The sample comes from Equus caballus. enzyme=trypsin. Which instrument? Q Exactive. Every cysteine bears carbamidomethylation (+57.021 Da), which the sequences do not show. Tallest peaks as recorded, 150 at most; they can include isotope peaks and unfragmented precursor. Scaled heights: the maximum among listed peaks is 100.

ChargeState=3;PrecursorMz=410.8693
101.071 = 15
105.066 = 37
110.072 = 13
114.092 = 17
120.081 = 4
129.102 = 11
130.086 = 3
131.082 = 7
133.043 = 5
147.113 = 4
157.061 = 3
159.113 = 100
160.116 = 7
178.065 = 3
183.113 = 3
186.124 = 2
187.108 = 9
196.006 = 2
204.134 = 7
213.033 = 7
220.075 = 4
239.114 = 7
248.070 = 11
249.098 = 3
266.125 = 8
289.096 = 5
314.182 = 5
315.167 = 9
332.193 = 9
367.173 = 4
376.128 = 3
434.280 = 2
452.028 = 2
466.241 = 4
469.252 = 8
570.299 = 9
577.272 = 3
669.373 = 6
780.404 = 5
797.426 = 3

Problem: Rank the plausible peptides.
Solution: SVSCQVTHQGK - confident, 99%

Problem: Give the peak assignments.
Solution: 101.07 Imm-Q, 110.07 Imm-H, 129.10 y1-H2O, 130.09 y1-NH3, 133.04 Imm-C(cam), 147.11 y1, 159.11 a2, 160.12 a2 M+1, 186.12 y2-H2O, 187.11 b2, 204.13 y2, 220.08 SC-CO internal, 239.11 TH internal, 248.07 SC internal, 266.13 HQ internal, 289.10 CQ internal, 314.18 y3-H2O, 315.17 y3-NH3, 332.19 y3, 367.17 THQ internal, 376.13 SCQ internal, 466.24 QVTH internal, 469.25 y4, 570.30 y5, 669.37 y6, 780.40 y7-NH3, 797.43 y7

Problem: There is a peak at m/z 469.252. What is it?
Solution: m/z 469.252 is y4: the last 4 residues (HQGK), charge 1+.

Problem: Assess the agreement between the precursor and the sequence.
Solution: Since the calculated m/z is 410.8680, the error works out to +3.1 ppm.